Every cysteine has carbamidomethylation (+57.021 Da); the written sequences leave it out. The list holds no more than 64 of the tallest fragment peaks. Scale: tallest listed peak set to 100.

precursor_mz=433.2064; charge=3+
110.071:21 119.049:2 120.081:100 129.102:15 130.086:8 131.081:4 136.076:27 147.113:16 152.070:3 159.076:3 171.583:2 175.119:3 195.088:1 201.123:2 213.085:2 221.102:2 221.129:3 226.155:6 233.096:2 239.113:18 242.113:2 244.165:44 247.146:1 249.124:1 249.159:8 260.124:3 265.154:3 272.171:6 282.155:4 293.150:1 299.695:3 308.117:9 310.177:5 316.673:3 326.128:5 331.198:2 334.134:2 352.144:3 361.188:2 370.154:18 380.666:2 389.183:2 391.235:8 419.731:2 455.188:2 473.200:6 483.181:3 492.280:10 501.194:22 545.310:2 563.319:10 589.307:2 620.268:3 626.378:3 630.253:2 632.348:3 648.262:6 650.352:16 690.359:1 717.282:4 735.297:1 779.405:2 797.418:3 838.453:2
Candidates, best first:
1. HTMMFSATFPK	0.99
PTMs: none
Formula: C59H88N14O15S2
Mass error: -1.6 ppm
Explained intensity: 77%
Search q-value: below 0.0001
Precursor neutral mass: 1296.597 Da
Fragment assignments: 110.071 = immonium H | 120.081 = immonium F | 129.102 = y1-H2O | 130.086 = y1-NH3 | 131.081 = internal SA-CO | 147.113 = y1 | 159.076 = internal SA | 221.102 = b2-H2O | 221.129 = internal TF-CO | 226.155 = y2-H2O | 233.096 = internal TM | 239.113 = b2 | 242.113 = internal SAT-H2O | 244.165 = y2 | 249.124 = internal TF | 260.124 = internal SAT | 316.673 = y6-H2O++ | 352.144 = b3-H2O | 370.154 = b3 | 391.235 = y3 | 473.200 = a4 | 483.181 = b4-H2O | 492.280 = y4 | 501.194 = b4 | 545.310 = y5-H2O | 563.319 = y5 | 620.268 = a5 | 630.253 = b5-H2O | 648.262 = b5 | 650.352 = y6 | 717.282 = b6-H2O | 735.297 = b6 | 779.405 = y7-H2O | 797.418 = y7

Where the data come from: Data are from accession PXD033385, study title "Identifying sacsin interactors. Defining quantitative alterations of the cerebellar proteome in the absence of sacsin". Species listed for the study: Homo sapiens and Mus musculus. Proteins were cut into peptides with trypsin. Method used for fragmentation: HCD.